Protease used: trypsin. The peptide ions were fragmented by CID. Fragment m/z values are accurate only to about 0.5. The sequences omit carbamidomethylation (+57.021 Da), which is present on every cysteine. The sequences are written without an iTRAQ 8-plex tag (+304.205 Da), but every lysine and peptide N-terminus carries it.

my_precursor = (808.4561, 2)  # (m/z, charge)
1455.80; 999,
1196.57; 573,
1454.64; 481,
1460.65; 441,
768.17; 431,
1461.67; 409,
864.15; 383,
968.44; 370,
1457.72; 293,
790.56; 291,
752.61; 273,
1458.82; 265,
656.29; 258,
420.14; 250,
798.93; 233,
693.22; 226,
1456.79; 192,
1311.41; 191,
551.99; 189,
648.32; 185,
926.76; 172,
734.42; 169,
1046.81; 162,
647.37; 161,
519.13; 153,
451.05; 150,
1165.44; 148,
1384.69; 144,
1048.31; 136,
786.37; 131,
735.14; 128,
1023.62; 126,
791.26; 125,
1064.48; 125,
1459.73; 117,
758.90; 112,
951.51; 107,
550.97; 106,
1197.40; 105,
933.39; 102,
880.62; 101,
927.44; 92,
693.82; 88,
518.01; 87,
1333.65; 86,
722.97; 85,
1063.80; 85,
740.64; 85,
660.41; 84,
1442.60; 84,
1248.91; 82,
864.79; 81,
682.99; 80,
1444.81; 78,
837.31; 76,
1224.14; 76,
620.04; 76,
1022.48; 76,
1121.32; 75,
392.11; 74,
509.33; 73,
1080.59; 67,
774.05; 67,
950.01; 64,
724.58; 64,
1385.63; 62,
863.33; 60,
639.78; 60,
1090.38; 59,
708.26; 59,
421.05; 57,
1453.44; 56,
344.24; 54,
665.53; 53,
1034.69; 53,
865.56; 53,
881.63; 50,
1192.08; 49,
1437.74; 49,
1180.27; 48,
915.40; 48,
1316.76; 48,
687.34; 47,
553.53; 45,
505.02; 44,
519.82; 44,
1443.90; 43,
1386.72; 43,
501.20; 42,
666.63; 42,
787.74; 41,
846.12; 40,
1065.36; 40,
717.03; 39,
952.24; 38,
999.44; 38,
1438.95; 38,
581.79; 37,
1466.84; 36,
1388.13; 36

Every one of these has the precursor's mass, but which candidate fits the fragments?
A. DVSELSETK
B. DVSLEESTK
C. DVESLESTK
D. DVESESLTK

Option: D; peptide: DVESESLTK.

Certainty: very high
Labelled peaks:
1196.57	y8
864.15	b5
968.44	y6
752.61	y4
420.14	b1
648.32	b3
734.42	y4-H2O
647.37	y3-H2O
519.13	b2
451.05	y1
1165.44	b8
735.14	b4
1064.48	b7
951.51	b6 or y6-NH3
1197.40	y8+i
933.39	b6-H2O
392.11	a1
1080.59	y7-NH3
863.33	y5-H2O
421.05	b1+i
665.53	y3
501.20	b2-H2O
1065.36	b7+i